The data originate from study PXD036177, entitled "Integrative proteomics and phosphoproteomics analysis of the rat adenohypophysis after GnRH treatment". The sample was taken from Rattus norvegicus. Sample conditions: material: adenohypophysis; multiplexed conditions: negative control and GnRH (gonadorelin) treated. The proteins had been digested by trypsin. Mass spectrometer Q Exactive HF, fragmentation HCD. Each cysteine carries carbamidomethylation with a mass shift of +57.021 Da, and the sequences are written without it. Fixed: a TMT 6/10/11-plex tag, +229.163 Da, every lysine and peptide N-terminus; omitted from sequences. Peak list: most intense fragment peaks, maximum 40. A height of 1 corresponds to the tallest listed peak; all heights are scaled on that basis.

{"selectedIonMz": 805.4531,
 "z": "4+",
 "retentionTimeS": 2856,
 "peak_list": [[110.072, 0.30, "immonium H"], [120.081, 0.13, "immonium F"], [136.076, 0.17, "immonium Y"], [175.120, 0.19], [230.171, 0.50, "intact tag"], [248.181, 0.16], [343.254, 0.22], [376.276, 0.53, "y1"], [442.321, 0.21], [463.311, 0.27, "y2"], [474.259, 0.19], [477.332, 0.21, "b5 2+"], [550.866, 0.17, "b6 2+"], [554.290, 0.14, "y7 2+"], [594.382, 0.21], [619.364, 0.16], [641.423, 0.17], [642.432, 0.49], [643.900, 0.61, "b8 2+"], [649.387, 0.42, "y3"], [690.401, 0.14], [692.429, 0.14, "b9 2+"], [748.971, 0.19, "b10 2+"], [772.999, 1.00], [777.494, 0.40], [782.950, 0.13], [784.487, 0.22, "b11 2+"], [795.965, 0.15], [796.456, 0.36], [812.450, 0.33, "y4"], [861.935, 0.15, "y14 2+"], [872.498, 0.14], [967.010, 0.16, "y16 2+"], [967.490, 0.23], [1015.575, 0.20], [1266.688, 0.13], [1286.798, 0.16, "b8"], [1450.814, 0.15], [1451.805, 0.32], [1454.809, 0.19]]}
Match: KGPLVFGEPIAASLGTDGTHYWSK
Posterior probability: 90%
PTMs: only the fixed ones
Monoisotopic mass: 3217.7744 Da
Protein: Dihydropyrimidinase-related protein 1 (Crmp1, Q62950)
Protein's organism: Rattus norvegicus